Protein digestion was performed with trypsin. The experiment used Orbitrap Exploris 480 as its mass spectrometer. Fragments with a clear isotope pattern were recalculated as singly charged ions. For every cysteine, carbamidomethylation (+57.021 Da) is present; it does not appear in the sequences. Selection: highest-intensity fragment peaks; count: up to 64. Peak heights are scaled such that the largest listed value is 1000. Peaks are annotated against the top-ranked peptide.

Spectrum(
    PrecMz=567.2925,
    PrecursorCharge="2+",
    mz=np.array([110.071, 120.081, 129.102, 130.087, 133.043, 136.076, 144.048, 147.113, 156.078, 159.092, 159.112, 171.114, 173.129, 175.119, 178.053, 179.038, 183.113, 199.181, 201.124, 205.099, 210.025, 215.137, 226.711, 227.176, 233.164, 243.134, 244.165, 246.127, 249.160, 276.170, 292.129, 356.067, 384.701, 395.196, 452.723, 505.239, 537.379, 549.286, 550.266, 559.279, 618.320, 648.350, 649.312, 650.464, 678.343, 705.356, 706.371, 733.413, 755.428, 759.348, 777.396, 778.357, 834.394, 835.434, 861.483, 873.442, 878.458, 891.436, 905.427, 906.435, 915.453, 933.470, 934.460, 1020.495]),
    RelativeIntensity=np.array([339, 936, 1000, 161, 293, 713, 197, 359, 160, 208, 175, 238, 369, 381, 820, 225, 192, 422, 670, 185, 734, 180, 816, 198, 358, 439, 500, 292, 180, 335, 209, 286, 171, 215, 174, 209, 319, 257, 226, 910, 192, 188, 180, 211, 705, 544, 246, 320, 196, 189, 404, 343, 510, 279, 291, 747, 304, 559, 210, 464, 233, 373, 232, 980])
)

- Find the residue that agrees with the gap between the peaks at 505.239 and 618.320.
  The gap equals 113.081 and corresponds to leucine or isoleucine (L/I), which has a residue mass of 113.084.

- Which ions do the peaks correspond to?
  175.119: y1+ | 505.239: y4+ | 618.320: y5+ | 705.356: y6+ | 834.394: y7+ | 933.470: y8+ | 1020.495: y9+ | 201.124: b2+ | 915.453: y8-H2O+ | 183.113: b2-H2O+ | 173.129: a2+

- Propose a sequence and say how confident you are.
  ISVESIENSR (prob. 0.99)

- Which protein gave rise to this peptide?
  Sideroflexin-4 (SFXN4, Q6P4A7), residues 57 to 66.

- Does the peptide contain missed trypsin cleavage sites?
  The peptide contains none.